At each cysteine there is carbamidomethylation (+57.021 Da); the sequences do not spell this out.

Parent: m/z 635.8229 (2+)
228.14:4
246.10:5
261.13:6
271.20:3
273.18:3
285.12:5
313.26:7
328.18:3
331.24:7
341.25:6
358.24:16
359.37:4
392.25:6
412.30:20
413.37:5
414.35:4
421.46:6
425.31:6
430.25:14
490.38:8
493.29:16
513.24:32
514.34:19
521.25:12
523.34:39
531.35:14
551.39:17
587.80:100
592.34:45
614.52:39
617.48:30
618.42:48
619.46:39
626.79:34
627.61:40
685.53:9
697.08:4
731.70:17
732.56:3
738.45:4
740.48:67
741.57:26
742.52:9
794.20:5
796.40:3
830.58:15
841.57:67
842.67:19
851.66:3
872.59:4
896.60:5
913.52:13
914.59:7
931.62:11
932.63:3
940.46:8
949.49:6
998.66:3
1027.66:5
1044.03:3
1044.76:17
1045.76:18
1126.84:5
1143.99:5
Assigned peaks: 313.26: y(3)-H2O, 331.24: y(3), 412.30: y(4)-H2O or b(7)-H2O^2, 430.25: y(4), 626.79: parent-H2O^2, 627.61: parent-NH3^2, 841.57: b(7), 842.67: b(7) iso1, 940.46: b(8)
Best hit: ENEQSPRVSPK, probability 40%
Neutral mass: 1269.631 Da

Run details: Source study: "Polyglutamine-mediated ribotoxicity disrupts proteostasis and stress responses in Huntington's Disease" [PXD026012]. The study's record names Homo sapiens and Mus musculus. The sample: method: CID, ion trap MS/MS peak list (MaxQuant). Proteins were digested with trypsin. Low-resolution MS/MS; allow 0.5 m/z on fragment masses.